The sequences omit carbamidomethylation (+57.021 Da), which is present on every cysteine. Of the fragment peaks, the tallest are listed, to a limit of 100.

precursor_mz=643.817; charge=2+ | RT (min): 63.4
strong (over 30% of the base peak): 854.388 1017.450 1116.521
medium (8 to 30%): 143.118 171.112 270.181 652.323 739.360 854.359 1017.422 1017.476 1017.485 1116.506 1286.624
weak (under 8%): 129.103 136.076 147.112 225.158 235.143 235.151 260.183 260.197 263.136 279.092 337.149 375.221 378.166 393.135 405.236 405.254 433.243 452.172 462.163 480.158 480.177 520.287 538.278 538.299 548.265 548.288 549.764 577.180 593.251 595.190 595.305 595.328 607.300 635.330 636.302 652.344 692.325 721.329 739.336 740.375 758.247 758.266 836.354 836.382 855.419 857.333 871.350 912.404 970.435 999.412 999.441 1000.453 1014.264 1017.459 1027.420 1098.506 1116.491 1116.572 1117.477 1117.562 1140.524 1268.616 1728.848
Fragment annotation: y1 +K 147.112, y2 +L 260.197, y3 +D 375.221, y4 +Y 538.278, y5 +G 595.305, y6 +G 652.323, y7 +S 739.360, y8 +D 854.388, y9 +Y 1017.450, y10 +V 1116.521, b2 +GI 171.112, b3 +V 270.181, b4 +Y 433.243, b5 +D 548.265, b7 +SG 692.325, b9 +GY 912.404, b10 +D 1027.420, b11 +L 1140.524, y1-H2O 129.103, y8-H2O 836.382, y9-H2O 999.441, y10-H2O 1098.506, y10-H2O++ 549.764, a2 143.118, precursor 1286.624, int VY-CO 235.143, int VY 263.136, int VYD 378.166, imm Y 136.076
Rank 1: GIVYDSGGYDLK
Confidence: 0.99
Other contenders: -
Modifications: none | Molecular formula: C58H87N13O20 | Calculated mass: 1285.6190 Da | Bonds covered: 10 of 11 | From protein: Aminopeptidase W07G4.4 (D915_010599, A0A4E0R9M5) | Species: Fasciola hepatica

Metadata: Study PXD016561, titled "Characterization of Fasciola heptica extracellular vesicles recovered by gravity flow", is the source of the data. Species of origin: Fasciola hepatica. Sample conditions: material: extracellular vesicles from excretory-secretory products; time: adult stage, 5 h culture; extract: gravity flow dialysis isolation. Proteins were proteolysed with trypsin.